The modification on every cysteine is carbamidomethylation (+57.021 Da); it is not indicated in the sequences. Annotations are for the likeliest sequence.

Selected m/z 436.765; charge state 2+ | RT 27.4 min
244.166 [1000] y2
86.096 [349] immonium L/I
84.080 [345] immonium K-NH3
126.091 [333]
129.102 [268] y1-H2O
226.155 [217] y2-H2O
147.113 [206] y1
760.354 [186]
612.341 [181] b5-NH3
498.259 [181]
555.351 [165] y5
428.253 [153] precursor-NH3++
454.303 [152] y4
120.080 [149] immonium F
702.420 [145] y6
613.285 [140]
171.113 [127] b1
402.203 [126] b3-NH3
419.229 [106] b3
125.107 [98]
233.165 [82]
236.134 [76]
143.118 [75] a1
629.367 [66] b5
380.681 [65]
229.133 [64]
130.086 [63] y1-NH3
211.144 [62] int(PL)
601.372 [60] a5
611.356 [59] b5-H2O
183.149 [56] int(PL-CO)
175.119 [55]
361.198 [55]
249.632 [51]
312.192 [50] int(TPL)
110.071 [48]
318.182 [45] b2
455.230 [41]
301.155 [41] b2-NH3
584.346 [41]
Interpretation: [+42.0106]-KFTPLPK, fairly confident
Modified residues: acetylation on the N-terminus
Elemental formula: C43H69N9O10
Share of listed intensity explained: 74%
Backbone bonds with an ion: 5 of 6
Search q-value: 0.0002

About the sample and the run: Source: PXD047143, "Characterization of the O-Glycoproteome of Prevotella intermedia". Organism: Prevotella intermedia ATCC 25611 = DSM 20706. Experimental condition: strain: ATCC 25611. Digestion of the proteins employed trypsin. The mass spectrometer was Orbitrap Fusion Lumos.